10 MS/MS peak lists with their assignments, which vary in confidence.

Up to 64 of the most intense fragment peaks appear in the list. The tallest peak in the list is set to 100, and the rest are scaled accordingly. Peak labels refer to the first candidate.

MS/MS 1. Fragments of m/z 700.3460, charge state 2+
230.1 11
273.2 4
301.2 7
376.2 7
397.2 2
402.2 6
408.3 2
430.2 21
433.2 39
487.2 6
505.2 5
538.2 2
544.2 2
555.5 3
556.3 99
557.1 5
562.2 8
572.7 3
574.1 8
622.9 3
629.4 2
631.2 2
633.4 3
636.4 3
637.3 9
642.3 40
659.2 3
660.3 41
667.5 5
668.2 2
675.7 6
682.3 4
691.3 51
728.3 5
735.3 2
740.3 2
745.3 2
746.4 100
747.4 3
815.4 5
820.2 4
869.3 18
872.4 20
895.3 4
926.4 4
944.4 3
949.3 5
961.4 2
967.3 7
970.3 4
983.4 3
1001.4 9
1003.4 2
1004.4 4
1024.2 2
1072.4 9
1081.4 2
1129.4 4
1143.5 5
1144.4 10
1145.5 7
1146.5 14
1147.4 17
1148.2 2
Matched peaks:
376.2: y1 +K(+229.16)
433.2: y2 +G
562.2: y3 +E
746.4: y5 +PS
970.3: y7 +GS(+79.97)
301.2: b1 +(+229.16)-A
430.2: b2 +E
487.2: b3 +G
967.3: b7
1024.2: b8 +G
544.2: y3-H2O
631.2: y4-H2O
728.3: y5-H2O
815.4: y6-H3PO4
895.3: y6-H2O
408.3: y6-H3PO4^2
872.4: y7-H3PO4
1001.4: y8-H3PO4
1081.4: y8-H2O
556.3: b4-H3PO4
740.3: b6-H3PO4
820.2: b6-H2O
869.3: b7-H3PO4
949.3: b7-H2O
926.4: b8-H3PO4
273.2: a1
402.2: a2
691.3: precursor-H2O^2
557.1: b4-H3PO4 isotope
747.4: y5 isotope
Peptide: (+229.16)-AEGS(+79.97)PSEGK(+229.16)
P(correct): 98%
Competing matches: nothing close

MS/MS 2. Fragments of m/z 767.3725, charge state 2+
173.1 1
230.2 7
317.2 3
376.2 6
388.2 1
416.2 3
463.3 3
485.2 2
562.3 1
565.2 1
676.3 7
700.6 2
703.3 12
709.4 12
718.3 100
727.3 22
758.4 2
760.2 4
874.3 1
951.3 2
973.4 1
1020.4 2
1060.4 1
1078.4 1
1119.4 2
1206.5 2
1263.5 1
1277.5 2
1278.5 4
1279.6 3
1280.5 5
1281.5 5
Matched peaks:
376.2: y1 +K(+229.16)
463.3: y2 +S
562.3: y3 +V
676.3: y4 +N
951.3: y6 +C(+57.02)D
317.2: b1 +(+229.16)-S
416.2: b2 +V
1020.4: y7-H3PO4
1119.4: y8-H3PO4
485.2: b3-H3PO4
565.2: b3-H2O
760.2: b5-H3PO4
874.3: b6-H3PO4
973.4: b7-H3PO4
1060.4: b8-H3PO4
388.2: a2
718.3: precursor-H3PO4^2
758.4: precursor-H2O^2
Peptide: (+229.16)-SVS(+79.97)C(+57.02)DNVSK(+229.16)
P(correct): 98%
Competing matches: nothing close

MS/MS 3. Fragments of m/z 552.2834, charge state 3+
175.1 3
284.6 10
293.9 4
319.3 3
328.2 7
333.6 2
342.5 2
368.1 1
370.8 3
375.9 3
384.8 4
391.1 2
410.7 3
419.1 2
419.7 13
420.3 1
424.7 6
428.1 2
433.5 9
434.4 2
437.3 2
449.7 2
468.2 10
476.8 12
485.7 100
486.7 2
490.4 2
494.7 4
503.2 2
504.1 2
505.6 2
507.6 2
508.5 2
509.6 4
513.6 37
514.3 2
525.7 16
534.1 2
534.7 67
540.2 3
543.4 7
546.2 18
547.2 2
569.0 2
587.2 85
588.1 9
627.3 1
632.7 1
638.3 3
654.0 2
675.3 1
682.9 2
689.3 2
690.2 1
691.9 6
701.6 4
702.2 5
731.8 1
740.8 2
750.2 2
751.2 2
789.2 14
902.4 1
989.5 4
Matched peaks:
175.1: y1 +R
391.1: y3 +SE
587.2: y5 +PV
702.2: y6 +D
789.2: y7 +S
989.5: y9 +SL
333.6: b3^2 +(+229.16)-RLS(+79.97)
433.5: b5^2 +SL
534.7: b7^2 +SD
284.6: b3-H3PO4^2
328.2: b4-H3PO4^2
384.8: b5-H3PO4^2
468.2: b6-H2O^2
485.7: b7-H3PO4^2
525.7: b7-H2O^2
534.1: b8-H3PO4^2
691.9: b11-H3PO4^2
638.3: a3
546.2: precursor-H2O^3
588.1: y5 isotope
Peptide: (+229.16)-RLS(+79.97)SLSDPVSER
P(correct): 98%
Competing matches: nothing close

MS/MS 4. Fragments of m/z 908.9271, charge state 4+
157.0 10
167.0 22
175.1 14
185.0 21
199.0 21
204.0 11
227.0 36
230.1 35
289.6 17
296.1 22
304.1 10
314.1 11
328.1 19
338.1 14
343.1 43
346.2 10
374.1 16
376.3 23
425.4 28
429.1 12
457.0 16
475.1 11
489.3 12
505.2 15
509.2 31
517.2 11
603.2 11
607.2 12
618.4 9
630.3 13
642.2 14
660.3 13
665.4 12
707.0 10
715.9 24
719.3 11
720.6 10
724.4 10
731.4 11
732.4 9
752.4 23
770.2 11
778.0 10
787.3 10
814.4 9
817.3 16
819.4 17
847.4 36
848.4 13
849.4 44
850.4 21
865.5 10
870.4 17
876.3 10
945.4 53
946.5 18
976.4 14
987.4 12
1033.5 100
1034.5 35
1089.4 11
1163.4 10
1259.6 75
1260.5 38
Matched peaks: none
Peptide: not identified

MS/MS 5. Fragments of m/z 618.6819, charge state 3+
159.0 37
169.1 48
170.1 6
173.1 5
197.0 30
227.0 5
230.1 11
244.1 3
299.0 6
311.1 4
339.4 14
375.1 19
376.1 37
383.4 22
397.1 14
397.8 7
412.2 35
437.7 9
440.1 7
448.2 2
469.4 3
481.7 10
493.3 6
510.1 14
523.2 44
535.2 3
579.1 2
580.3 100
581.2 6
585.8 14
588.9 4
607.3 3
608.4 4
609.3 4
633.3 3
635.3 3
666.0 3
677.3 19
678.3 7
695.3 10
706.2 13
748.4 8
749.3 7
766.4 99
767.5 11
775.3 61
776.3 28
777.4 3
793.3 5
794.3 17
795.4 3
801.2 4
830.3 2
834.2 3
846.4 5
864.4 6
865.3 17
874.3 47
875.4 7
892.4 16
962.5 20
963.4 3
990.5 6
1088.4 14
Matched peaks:
376.1: y1 +K(+229.16)
523.2: y2 +F
580.3: y3 +G
766.4: y4 +W
865.3: y5 +V
962.5: y6 +P
481.7: y6^2
397.1: b1 +(+229.16)-S(+79.97)
510.1: b2 +L
607.3: b3 +P
706.2: b4 +V
793.3: b5 +S
892.4: b6 +V
1088.4: b8 +PV
748.4: y4-H2O
412.2: b2-H3PO4
608.4: b4-H3PO4
695.3: b5-H3PO4
775.3: b5-H2O
397.8: b6-H3PO4^2
437.7: b6-H2O^2
990.5: b8-H3PO4
588.9: b9-H3PO4^2
579.1: a3
585.8: precursor-H3PO4^3
159.0: immonium W
581.2: y3 isotope
767.5: y4 isotope
776.3: b5-H2O isotope
963.4: y6 isotope
Peptide: (+229.16)-S(+79.97)LPVSVPVWGFK(+229.16)
P(correct): 99%
Competing matches: nothing close

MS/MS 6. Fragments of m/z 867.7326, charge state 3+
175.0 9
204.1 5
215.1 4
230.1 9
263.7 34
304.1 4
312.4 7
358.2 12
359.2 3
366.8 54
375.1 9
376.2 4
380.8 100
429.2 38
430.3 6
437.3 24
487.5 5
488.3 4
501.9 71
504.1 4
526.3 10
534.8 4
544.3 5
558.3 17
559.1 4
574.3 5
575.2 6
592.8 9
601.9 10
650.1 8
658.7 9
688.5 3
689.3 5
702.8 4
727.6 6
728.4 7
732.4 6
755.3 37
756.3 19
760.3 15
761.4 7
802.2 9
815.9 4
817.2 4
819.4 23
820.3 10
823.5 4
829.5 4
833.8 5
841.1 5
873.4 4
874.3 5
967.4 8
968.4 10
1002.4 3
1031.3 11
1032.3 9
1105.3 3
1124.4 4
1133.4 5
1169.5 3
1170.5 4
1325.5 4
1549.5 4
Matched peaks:
175.0: y1 +R
304.1: y2 +E
375.1: y3 +A
504.1: y4 +E
575.2: y5 +A
819.4: y7 +PM(+15.99)
1031.3: y9 +PD
358.2: b1 +(+229.16)-Q
429.2: b2 +A
526.3: b3 +P
263.7: b3^2
760.3: b5 +PH
380.8: b5^2
873.4: b6 +I
437.3: b6^2
1002.4: b7 +E
501.9: b7^2
558.3: b8^2 +L
601.9: b9^2 +S
658.7: b10^2 +N
702.8: b11^2 +S
815.9: y15-H3PO4^2
592.8: b9-H2O^2
650.1: b10-H2O^2
732.4: a5
359.2: b1 isotope
430.3: b2 isotope
761.4: b5 isotope
820.3: y7 isotope
1032.3: y9 isotope
Peptide: (+229.16)-QAPPHIELSNSS(+79.97)PDPM(+15.99)AEAER
P(correct): 80%
Competing matches: (+229.16)-QAPPHIELSNS(+79.97)SPDPM(+15.99)AEAER [10%]; (+229.16)-QAPPHIELS(+79.97)NSSPDPM(+15.99)AEAER [10%]
Positional isomers that this scan does not fully resolve.

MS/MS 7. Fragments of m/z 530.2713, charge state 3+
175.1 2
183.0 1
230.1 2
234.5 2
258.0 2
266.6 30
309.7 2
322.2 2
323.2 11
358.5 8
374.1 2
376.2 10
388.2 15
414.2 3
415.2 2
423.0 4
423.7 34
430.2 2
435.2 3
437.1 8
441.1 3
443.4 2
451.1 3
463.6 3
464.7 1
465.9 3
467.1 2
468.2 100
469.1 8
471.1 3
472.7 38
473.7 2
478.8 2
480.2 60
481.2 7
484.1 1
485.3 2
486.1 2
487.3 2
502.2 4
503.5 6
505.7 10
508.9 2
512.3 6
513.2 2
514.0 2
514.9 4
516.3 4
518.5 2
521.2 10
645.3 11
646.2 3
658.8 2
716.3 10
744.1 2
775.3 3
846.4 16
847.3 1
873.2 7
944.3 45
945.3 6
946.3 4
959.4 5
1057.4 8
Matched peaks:
322.2: y2 +M(+15.99)R
435.2: y3 +I
266.6: y4^2 +P
645.3: y5 +L
323.2: y5^2
716.3: y6 +A
358.5: y6^2
430.2: b2 +(+229.16)-TV
873.2: b5 +S(+79.97)FE
437.1: b5^2
944.3: b6 +A
472.7: b6^2
1057.4: b7 +L
414.2: y7-H2O^2
775.3: b5-H3PO4
388.2: b5-H3PO4^2
846.4: b6-H3PO4
463.6: b6-H2O^2
959.4: b7-H3PO4
480.2: b7-H3PO4^2
423.7: y7^2 or b6-H3PO4^2
646.2: y5 isotope
847.3: b6-H3PO4 isotope
945.3: b6 isotope
Peptide: (+229.16)-TVS(+79.97)FEALPIM(+15.99)R
P(correct): 90%
Competing matches: (+229.16)-T(+79.97)VSFEALPIM(+15.99)R [5%]
Positional isomers that this scan does not fully resolve.

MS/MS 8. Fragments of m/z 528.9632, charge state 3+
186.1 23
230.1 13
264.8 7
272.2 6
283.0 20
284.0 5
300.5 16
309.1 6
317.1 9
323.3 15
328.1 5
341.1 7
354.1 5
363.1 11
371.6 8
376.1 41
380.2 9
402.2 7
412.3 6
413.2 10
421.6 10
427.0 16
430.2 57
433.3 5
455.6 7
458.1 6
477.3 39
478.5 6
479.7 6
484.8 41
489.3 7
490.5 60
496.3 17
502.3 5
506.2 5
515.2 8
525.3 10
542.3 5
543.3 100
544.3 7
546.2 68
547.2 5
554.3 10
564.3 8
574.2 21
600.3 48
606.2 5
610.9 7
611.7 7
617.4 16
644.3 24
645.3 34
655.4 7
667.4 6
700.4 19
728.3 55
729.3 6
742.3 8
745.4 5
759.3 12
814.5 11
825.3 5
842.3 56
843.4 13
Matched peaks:
376.1: y1 +K(+229.16)
477.3: y2 +T
644.3: y3 +S(+79.97)
317.1: b1 +(+229.16)-S
430.2: b2 +L
543.3: b3 +L
600.3: b4 +G
728.3: b5 +Q
842.3: b6 +N
421.6: b6^2
546.2: y3-H3PO4
645.3: y4-H3PO4
759.3: y5-H3PO4
380.2: y5-H3PO4^2
412.3: b2-H2O
525.3: b3-H2O
402.2: a2
515.2: a3
496.3: precursor-H3PO4^3
544.3: b3 isotope
547.2: y3-H3PO4 isotope
729.3: b5 isotope
843.4: b6 isotope
Peptide: (+229.16)-SLLGQNVS(+79.97)TK(+229.16)
P(correct): 90%
Competing matches: (+229.16)-SLLGQNVST(+79.97)K(+229.16) [5%]
Positional isomers that this scan does not fully resolve.

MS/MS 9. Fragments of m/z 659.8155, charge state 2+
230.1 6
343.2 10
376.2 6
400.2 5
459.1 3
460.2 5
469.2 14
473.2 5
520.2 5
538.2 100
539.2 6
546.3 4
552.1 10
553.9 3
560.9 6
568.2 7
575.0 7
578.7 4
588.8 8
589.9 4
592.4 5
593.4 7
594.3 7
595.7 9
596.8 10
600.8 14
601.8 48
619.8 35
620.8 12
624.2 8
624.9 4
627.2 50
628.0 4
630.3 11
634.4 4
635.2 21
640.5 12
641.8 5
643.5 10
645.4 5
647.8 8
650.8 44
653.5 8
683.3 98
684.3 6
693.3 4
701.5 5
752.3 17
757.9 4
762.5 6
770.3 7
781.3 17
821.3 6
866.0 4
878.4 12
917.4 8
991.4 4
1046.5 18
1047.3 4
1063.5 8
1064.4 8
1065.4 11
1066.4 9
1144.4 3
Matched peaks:
538.2: y4
752.3: y6 +VD
460.2: y7^2 +S(+79.97)
343.2: b1 +(+229.16)-L
400.2: b2 +G
781.3: b5 +S(+79.97)VD
1144.4: b8 +SFE
520.2: y4-H2O
635.2: y5-H2O
821.3: y7-H3PO4
878.4: y8-H3PO4
469.2: b3-H3PO4
568.2: b4-H3PO4
683.3: b5-H3PO4
770.3: b6-H3PO4
917.4: b7-H3PO4
1046.5: b8-H3PO4
650.8: precursor-H2O^2
684.3: b5-H3PO4 isotope
1047.3: b8-H3PO4 isotope
Peptide: (+229.16)-LGS(+79.97)VDSFER
P(correct): 99%
Competing matches: nothing close

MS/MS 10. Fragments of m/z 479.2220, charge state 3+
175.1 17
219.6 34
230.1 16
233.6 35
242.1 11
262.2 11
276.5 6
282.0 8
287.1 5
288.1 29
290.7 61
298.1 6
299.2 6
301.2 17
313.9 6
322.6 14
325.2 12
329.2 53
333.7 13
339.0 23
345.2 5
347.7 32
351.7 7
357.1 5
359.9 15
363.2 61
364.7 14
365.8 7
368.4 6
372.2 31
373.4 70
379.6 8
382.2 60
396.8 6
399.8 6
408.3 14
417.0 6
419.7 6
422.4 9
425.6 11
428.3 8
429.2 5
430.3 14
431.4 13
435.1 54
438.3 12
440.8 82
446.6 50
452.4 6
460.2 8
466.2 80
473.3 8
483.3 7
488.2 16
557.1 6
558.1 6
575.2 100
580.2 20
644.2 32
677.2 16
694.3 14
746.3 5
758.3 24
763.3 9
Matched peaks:
175.1: y1 +R
262.2: y2 +S
363.2: y3 +T
575.2: y5 +PD
288.1: y5^2
329.2: b1 +(+229.16)-V
466.2: b2 +H
233.6: b2^2
580.2: b3 +N
290.7: b3^2
694.3: b4 +N
347.7: b4^2
345.2: y3-H2O
460.2: y4-H2O
322.6: y6-H3PO4^2
758.3: y7-H3PO4
379.6: y7-H3PO4^2
763.3: b5-H3PO4
382.2: b5-H3PO4^2
422.4: b5-H2O^2
488.2: b7-H3PO4^2
301.2: a1
438.3: a2
446.6: precursor-H3PO4^3
473.3: precursor-H2O^3
Peptide: (+229.16)-VHNNS(+79.97)PDTSR
P(correct): 99%
Competing matches: nothing close

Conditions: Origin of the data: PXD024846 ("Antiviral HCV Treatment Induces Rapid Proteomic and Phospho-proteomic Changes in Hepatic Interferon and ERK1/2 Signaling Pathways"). Derived from Homo sapiens. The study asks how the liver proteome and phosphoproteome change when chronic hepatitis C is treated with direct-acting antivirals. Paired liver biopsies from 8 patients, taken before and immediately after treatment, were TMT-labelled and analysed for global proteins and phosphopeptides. Acquisition instrument: Orbitrap Fusion. Fragment tolerance: 0.5 m/z.